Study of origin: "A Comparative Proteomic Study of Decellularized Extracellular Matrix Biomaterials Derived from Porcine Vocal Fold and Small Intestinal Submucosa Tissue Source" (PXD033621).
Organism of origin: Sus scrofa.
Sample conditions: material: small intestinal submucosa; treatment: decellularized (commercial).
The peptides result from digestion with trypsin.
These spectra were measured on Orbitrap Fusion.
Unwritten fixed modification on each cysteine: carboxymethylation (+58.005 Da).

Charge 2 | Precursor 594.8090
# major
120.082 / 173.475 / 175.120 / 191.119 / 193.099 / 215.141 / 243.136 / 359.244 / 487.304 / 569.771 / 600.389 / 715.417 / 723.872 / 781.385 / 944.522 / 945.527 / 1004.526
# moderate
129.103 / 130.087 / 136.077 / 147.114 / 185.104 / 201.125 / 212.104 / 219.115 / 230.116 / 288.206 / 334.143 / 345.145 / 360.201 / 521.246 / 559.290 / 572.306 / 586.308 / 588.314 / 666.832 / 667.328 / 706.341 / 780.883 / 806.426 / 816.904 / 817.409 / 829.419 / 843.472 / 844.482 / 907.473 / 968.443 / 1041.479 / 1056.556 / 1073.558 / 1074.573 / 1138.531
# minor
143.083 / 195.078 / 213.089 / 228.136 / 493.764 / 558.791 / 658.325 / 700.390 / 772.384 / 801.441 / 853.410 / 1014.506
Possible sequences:
#1 [+27.9949]-RPTGLFEGQR - likely
Neutral mass: 1187.603 Da
Peak annotations: 120.082 -> Imm-F, 175.120 -> y1+, 185.104 -> b1+, 334.143 -> internal FEG, 360.201 -> y3+, 493.764 -> y9-H2O++, 586.308 -> p-NH3++, 700.390 -> b6+, 806.426 -> y7+, 829.419 -> b7+, 907.473 -> y8+, 1004.526 -> y9+, 1014.506 -> b9+